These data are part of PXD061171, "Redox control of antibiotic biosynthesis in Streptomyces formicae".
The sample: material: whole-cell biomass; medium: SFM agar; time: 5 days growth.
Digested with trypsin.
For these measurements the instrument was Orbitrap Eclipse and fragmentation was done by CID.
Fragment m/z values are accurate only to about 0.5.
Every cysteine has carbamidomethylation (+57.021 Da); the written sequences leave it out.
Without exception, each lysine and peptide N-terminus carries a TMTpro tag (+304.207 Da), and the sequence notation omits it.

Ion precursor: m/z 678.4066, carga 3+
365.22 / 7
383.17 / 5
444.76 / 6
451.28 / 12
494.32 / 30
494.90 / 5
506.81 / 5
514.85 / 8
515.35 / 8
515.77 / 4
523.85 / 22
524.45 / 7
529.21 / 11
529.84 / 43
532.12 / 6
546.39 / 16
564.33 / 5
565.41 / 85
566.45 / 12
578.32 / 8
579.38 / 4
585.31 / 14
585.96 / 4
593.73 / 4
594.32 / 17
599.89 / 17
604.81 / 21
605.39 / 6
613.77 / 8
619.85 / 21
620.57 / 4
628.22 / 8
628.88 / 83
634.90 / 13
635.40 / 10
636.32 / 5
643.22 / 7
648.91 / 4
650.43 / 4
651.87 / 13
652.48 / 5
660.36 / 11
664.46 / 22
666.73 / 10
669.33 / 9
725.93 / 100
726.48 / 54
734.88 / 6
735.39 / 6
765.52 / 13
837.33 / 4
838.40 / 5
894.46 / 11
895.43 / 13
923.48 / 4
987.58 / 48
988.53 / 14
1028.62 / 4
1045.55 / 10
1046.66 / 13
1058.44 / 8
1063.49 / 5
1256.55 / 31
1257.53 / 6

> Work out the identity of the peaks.
451.28 = y1 +K | 565.41 = y2 +N | 664.46 = y3 +V | 765.52 = y4 +T | 1046.66 = y7 +PAL | 523.85 = y7++ | 546.39 = b3 +AGI | 987.58 = b7 | 494.32 = b7++ | 578.32 = b9++ +PA | 634.90 = b10++ +L | 734.88 = b12++ +TV | 514.85 = y7-H2O++ | 725.93 = b12-H2O++ | 566.45 = y2 iso1 | 988.53 = b7 iso1

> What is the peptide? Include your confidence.
AGIPMNVPALTVNK [secure]

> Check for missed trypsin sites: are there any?
None.

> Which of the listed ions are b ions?
b3, b7, b9, b10 and b12.

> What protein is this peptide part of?
Probable acetyl-CoA acetyltransferase (KY5_5517, A0A291QGG5), residues 78 to 91.